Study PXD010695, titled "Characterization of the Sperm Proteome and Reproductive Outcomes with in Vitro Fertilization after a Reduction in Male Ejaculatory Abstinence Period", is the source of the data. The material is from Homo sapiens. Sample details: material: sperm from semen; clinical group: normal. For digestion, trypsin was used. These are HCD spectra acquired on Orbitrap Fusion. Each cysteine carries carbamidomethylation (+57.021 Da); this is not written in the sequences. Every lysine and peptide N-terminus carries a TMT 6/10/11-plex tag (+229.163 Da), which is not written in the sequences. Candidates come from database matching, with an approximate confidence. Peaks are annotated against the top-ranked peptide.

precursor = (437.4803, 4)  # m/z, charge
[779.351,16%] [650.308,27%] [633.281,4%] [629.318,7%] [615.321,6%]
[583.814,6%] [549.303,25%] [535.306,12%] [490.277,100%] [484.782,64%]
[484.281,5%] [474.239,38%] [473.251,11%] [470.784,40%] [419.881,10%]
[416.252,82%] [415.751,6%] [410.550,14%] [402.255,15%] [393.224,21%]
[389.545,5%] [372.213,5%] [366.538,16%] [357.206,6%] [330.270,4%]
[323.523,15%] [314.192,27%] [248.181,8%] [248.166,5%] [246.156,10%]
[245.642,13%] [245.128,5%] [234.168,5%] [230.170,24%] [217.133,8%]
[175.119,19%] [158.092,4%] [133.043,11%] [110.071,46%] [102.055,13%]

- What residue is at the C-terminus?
  Arginine [R].

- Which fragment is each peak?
  imm. E at 102.055, imm. H at 110.071, imm. C(cam) at 133.043, y1-NH3 at 158.092, y1 at 175.119, internal-PF-CO at 217.133, intact tag at 230.170, internal-PF at 245.128, y4^2 at 245.642, y2 at 246.156, b4^3 at 323.523, b5^3 at 366.538, y3 at 393.224, b3^2 at 416.252, b6^3 at 419.881, y4-NH3 at 473.251, b2 at 474.239, b4^2 at 484.782, y4 at 490.277, b5^2 at 549.303, b6^2 at 629.318, y5-NH3 at 633.281, y5 at 650.308, y6 at 779.351

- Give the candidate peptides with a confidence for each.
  {"EDKHECPFAR": "99%"}